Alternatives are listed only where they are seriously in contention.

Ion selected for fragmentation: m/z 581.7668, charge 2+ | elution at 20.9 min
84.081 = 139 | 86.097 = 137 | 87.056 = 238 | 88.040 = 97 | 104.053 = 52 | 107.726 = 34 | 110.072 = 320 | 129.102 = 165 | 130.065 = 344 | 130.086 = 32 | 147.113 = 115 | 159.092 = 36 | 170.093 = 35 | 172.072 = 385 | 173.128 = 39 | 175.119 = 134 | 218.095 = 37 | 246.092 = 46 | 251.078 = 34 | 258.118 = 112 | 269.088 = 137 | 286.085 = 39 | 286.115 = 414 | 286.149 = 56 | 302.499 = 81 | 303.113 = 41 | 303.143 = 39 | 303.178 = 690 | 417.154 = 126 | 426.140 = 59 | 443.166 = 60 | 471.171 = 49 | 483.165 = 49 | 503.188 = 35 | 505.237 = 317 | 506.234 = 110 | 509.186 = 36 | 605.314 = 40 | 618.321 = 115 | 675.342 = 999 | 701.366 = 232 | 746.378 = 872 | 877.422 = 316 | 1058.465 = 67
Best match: NGNMAGISDQR, 0.99
Theoretical neutral mass: 1161.5197 Da
Bond coverage: 8 of 10
Taxon: Homo sapiens
Precursor neutral mass: 1161.519 Da
Order not shown by the fragments: N1-G2, S8-D9
Fragment annotation: L/I immonium (86.097); a1 (87.056); D immonium (88.040); M immonium (104.053); b2 (172.072); y1 (175.119); internal-NM-CO (218.095); internal-NM (246.092); a3 (258.118); b3-NH3 (269.088); b3 (286.115); y2-NH3 (286.149); internal-GNM (303.113); y2 (303.178); b4 (417.154); b5-NH3 (471.171); y4 (505.237); y5 (618.321); y6 (675.342); y7 (746.378); y8 (877.422)

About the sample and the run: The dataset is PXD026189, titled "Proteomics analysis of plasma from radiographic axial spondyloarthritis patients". Sample organism: Homo sapiens. Recorded for this sample: material: depleted plasma; time: baseline; treatment: none (pre-treatment); clinical group: axial spondyloarthritis, non-responder. Digest: trypsin. Data were collected on Q Exactive HF.